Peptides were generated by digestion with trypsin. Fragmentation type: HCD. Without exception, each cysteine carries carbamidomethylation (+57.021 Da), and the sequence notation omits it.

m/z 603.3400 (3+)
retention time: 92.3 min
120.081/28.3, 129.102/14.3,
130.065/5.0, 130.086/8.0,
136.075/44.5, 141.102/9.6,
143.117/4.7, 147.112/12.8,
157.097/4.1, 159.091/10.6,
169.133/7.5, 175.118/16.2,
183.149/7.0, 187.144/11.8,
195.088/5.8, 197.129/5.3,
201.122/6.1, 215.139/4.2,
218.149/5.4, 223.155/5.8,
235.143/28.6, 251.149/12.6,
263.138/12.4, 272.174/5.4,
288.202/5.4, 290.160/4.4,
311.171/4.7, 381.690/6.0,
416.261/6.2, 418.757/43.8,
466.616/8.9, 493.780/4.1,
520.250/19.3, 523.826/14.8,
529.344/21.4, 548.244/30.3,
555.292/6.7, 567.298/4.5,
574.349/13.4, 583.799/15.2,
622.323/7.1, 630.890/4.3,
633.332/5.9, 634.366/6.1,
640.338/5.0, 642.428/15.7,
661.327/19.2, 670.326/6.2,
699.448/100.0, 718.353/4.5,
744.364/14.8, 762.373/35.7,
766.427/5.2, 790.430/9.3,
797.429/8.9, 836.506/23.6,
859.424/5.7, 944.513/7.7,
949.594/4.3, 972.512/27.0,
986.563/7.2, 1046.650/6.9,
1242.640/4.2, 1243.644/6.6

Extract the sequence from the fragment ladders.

For the precursor at m/z 603.3400 in charge state 3+, the neutral mass is 1806.998 Da.

The y ions, taken from the C-terminus, build up from water plus a proton (19.018):
y1 175.118: +156.100 = R
y2 288.202: +113.084 = L/I
y3 416.261: +128.059 = Q
y4 529.344: +113.083 = L/I
y5 642.428: +113.084 = L/I
y6 699.448: +57.020 = G
y7 836.506: +137.058 = H
y8 949.594: +113.088 = L/I
y9 1046.650: +97.056 = P
MH+ minus the last y ion: 761.36 = a gap of unknown composition

b ladder from the N-terminus, baseline proton = 1.007:
b? 548.244: +547.237 = a gap of unknown composition
b? 661.327: +113.083 = L/I
b? 762.373: +101.046 = T
b? 859.424: +97.051 = P
b? 972.512: +113.088 = L/I

Sequence with mass gaps: [gap 547.237]LTPLHGLLQLR. Any L could be I.

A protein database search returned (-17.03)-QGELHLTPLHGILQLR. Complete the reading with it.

(-17.03)-QGELH weighs 547.239, for the gap of 547.237.
Peptide mass: 1807.010 Da (calculated).

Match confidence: secure
Annotated peaks: 175.118 (y1), 288.202 (y2), 416.261 (y3), 529.344 (y4), 642.428 (y5), 699.448 (y6), 836.506 (y7), 418.757 (y7^2+), 949.594 (y8), 1046.650 (y9), 523.826 (y9^2+), 574.349 (y10^2+), 630.890 (y11^2+), 548.244 (b5), 661.327 (b6), 762.373 (b7), 381.690 (b7^2+), 859.424 (b8), 972.512 (b9), 555.292 (b10^2+), 583.799 (b11^2+), 640.338 (b12^2+), 744.364 (b7-18), 520.250 (a5), 633.332 (a6), 944.513 (a9), 187.144 (LT-28 internal), 195.088 (HG internal), 197.129 (LT-18 internal), 215.139 (LT internal), 223.155 (LH-28 internal), 251.149 (LH internal)